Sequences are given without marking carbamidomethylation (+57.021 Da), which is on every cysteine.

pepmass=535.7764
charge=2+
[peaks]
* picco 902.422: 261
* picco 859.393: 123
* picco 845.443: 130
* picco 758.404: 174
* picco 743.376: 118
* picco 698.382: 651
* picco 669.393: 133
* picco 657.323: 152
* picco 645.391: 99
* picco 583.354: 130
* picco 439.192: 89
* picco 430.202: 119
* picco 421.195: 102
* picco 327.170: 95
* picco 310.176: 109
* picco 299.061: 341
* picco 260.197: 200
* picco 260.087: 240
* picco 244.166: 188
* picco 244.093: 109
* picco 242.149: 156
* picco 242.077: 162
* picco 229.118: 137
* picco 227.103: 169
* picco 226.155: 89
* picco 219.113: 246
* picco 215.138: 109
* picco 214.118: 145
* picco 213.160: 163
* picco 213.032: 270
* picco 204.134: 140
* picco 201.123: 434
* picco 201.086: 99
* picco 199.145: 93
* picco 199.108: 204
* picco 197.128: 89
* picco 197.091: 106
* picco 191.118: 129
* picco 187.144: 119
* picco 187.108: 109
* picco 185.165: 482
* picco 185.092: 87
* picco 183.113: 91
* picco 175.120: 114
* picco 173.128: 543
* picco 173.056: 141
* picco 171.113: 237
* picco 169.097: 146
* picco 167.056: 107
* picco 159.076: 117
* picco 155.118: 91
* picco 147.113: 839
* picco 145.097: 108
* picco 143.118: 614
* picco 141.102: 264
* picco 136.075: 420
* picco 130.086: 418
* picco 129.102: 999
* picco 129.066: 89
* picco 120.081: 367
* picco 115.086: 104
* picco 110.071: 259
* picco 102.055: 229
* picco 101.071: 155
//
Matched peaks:
mz,ion
110.071,imm. H
129.102,y(1)-H2O
130.086,y(1)-NH3
147.113,y(1)
173.056,b(2)
242.077,b(3)-H2O
260.087,b(3)
260.197,y(2)
439.192,int DVSH
583.354,y(5)
698.382,y(6)
Likeliest peptide: DGSIDVSHLK (confidence 99%)
Modifications: none
Monoisotopic mass: 1069.5404 Da
Mass error: -2.0 ppm
Matched intensity: 30%
Backbone bonds with an ion: 6 of 9
Protein: Glycine dehydrogenase (Decarboxylating), mitochondrial isoform X1 (gldc, A0AC58JHF1)
Residues: 680-689
Organism: Danio rerio
Neutral mass: 1069.538 Da

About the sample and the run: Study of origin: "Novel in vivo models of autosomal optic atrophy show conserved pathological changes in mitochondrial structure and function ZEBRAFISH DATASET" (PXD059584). organism=Danio rerio. The study tests how loss of Opa1, the gene behind autosomal optic atrophy, affects mitochondrial proteins in vivo, using zebrafish opa1 crispant larvae. Heads of opa1 crispant and buffer-injected control larvae at about 123 hours post fertilisation were compared by label-free proteomics. Sample details: material: larval heads. Protease used: trypsin. Acquired on Q Exactive. These are deconvoluted peaks, so an ion of higher charge, the precursor included, can appear at its 1+ m/z.